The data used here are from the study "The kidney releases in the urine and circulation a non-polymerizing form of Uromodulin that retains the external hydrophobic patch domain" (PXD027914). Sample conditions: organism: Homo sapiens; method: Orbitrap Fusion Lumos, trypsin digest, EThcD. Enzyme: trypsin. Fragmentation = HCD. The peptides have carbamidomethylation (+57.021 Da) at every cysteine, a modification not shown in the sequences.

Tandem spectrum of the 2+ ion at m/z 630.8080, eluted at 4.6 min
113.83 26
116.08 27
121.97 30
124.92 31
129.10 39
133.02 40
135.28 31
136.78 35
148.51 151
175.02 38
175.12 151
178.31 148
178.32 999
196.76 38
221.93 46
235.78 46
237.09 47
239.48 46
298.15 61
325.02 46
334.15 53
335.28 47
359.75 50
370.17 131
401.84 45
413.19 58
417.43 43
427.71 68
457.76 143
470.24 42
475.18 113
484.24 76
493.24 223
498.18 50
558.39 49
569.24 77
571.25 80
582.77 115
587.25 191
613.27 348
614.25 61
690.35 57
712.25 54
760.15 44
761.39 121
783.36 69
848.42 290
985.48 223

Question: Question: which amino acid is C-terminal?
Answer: Arginine, symbol R.

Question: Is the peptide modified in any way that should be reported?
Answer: Nope.

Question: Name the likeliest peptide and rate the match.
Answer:
1) FQHSAAQTSQR 99%

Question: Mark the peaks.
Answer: {"y(1)": 175.12, "b(3)": 413.19, "y(9)-18^2": 484.24, "y(9)^2": 493.24, "y(6)": 690.35, "y(7)": 761.39, "y(8)": 848.42, "y(9)": 985.48}

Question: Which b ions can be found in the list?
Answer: b3.

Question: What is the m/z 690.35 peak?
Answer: That's y(6) at m/z 690.35, in other words the last 6 residues (AQTSQR), charge 1+.